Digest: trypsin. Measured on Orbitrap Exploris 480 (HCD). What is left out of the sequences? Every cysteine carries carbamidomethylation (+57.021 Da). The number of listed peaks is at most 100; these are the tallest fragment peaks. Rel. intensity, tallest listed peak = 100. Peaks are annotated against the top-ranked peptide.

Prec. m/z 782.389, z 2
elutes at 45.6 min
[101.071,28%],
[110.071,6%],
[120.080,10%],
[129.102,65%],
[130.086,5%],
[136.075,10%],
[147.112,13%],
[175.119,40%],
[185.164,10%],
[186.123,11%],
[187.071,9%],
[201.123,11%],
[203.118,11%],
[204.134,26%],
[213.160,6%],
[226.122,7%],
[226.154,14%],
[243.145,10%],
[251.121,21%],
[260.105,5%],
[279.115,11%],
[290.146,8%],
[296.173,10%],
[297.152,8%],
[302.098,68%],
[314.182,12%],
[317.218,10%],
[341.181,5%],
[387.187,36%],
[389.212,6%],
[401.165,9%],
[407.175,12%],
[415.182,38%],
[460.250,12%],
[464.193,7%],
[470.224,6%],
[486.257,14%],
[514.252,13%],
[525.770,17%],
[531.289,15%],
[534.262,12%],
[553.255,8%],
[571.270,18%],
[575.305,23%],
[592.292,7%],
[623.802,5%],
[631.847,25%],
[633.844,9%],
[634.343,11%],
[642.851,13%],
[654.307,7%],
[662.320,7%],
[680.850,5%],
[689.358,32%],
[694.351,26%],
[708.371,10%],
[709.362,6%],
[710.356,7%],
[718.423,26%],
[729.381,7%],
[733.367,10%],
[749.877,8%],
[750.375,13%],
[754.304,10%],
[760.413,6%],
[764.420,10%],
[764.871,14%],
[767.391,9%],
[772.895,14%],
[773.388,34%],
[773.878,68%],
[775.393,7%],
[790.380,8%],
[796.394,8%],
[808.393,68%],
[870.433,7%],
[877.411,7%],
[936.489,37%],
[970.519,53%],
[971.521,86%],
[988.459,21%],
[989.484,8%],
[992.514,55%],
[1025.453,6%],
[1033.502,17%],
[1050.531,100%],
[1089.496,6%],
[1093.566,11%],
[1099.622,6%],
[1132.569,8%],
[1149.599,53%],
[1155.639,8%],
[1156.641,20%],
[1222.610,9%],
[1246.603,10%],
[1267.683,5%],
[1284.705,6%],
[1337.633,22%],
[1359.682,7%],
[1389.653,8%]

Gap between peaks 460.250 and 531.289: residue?
The two peaks differ by 71.039; this matches alanine (A), residue mass 71.037.

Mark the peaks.
* 175.119 = y1
* 290.146 = y2
* 389.212 = y3
* 460.250 = y4
* 531.289 = y5
* 694.351 = y6
* 808.393 = y7
* 936.489 = y8
* 1050.531 = y9
* 525.770 = y9++
* 1149.599 = y10
* 575.305 = y10++
* 631.847 = y11++
* 689.358 = y12++
* 187.071 = b2
* 302.098 = b3
* 415.182 = b4
* 514.252 = b5
* 870.433 = b8
* 1033.502 = b9
* 1389.653 = b13
* 790.380 = y7-H2O
* 1132.569 = y10-NH3
* 680.850 = y12-NH3++
* 387.187 = a4
* 486.257 = a5
* 773.388 = p-H2O++
* 773.878 = p-NH3++
* 185.164 = int IV-CO
* 213.160 = int IV
* 243.145 = int NK
* 136.075 = imm. Y

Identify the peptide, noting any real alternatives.
GEDIVNKNYAAVDR (prob. 0.99)
Probable second peptide in the scan: FMQGKPVAEQEIGK, charge 2, m/z 781.40; its peaks: y1 147.112, y2 204.134, b2 279.115, y3 317.218, b3 407.175, b4 464.193, b5 592.292, y9 970.519, y11 1155.639